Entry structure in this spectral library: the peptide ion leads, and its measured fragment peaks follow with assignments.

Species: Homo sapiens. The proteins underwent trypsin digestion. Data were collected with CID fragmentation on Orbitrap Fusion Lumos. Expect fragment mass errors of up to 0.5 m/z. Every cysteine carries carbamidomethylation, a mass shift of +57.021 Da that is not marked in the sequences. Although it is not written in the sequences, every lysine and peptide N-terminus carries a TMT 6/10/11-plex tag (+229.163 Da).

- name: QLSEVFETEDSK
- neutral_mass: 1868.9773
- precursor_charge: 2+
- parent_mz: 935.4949
# mass | Height | ion
358.29 | 23 | b1
463.33 | 77 | y2
464.25 | 26 | y2 isotope
471.30 | 19 | b2
558.33 | 7 | b3
559.38 | 8 | 
578.40 | 16 | y3
579.35 | 11 | 
659.44 | 7 | a4
669.42 | 7 | b4-H2O
687.29 | 31 | b4
688.37 | 25 | 
693.41 | 9 | 
707.50 | 11 | y4
708.28 | 8 | 
786.51 | 43 | b5
787.39 | 41 | 
801.36 | 7 | 
805.23 | 6 | 
808.56 | 34 | y5
809.43 | 17 | y5 isotope
828.99 | 7 | 
857.59 | 23 | 
859.71 | 7 | 
864.19 | 7 | 
899.89 | 7 | 
904.60 | 9 | 
908.11 | 24 | 
909.09 | 10 | 
912.30 | 19 | 
914.03 | 16 | 
914.95 | 18 | 
916.08 | 12 | 
917.70 | 28 | 
918.68 | 10 | 
920.25 | 11 | 
923.40 | 12 | 
927.12 | 38 | 
1043.73 | 13 | 
1062.57 | 15 | b7
1063.57 | 29 | 
1084.60 | 32 | y7
1085.53 | 41 | 
1164.64 | 12 | 
1183.69 | 16 | y8
1184.57 | 32 | 
1293.61 | 19 | 
1313.67 | 16 | 
1324.76 | 7 | 
1399.73 | 11 | y10
1400.65 | 45 | 
1407.60 | 14 | b10
1408.66 | 100 | 
1409.64 | 17 | 
1495.75 | 6 | y11-NH3
1512.75 | 10 | y11
1513.80 | 23 | 
1514.71 | 8 | 
1624.84 | 7 | 
1642.03 | 7 | 
1712.82 | 15 | 
1713.88 | 32 | 
1716.06 | 8 | 
1716.96 | 21 | 
END
Est. probability: 99%